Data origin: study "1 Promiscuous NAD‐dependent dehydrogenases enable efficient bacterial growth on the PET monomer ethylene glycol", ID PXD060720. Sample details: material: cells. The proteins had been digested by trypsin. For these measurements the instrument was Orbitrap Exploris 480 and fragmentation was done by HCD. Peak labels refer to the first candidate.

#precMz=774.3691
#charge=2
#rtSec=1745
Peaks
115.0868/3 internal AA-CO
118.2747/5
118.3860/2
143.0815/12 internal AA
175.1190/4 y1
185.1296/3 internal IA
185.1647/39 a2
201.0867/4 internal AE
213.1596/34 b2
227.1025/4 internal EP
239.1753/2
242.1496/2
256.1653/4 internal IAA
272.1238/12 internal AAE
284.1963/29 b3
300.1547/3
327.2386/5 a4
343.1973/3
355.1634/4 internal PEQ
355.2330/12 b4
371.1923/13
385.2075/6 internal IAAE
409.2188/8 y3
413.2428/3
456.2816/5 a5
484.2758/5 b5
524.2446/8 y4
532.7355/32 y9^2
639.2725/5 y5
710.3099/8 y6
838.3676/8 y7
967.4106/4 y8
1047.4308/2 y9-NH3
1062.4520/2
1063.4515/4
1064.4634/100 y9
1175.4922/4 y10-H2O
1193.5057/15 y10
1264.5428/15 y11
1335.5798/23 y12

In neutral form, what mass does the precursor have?
Computed: 1546.724 Da. Method: (m/z − 1.00728) × 2.

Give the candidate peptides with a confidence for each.
VIAAEPEQADDAYR
Estimated probability: 99%

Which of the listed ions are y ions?
y1, y3, y4, y5, y6, y7, y8, y9, y10, y11 and y12.

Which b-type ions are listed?
b2, b3, b4 and b5.